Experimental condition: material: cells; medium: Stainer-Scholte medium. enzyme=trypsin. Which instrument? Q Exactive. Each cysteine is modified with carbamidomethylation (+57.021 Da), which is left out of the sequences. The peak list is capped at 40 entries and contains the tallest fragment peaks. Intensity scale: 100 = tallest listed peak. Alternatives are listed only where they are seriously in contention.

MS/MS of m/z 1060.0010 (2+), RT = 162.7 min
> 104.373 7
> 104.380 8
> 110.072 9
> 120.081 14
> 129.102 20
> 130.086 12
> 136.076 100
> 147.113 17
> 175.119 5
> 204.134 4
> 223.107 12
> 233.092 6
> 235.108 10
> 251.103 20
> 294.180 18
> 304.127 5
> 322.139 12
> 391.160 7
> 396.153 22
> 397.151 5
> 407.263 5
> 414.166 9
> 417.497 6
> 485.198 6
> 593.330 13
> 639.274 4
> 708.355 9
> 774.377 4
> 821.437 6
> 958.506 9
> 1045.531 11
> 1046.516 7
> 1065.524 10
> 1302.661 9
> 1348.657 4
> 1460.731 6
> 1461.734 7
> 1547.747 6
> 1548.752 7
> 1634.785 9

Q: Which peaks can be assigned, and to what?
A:
ion	m/z
y(1) +K	147.113
y(2) +F	294.180
y(3) +L	407.263
y(5) +GE	593.330
y(6) +D	708.355
y(7) +L	821.437
y(8) +H	958.506
y(9) +S	1045.531
y(12) +GSI	1302.661
y(14) +GT	1460.731
y(15) +S	1547.747
y(15) 2+	774.377
y(16) +S	1634.785
b(2) +YS	251.103
b(3) +Y	414.166
b(4) +A	485.198
y(1)-H2O	129.102
y(1)-NH3	130.086
b(2)-H2O	233.092
b(3)-H2O	396.153
a(2)	223.107
YA internal	235.108
SYA-H2O internal	304.127
SYA internal	322.139
imm(H)	110.072
imm(F)	120.081
imm(Y)	136.076
y(14) iso1	1461.734
y(15) iso1	1548.752

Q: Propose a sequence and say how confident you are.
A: YSYASSGTGSISHLDGELFK [0.99]

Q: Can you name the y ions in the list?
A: y1, y2, y3, y5, y6, y7, y8, y9, y12, y14, y15 and y16.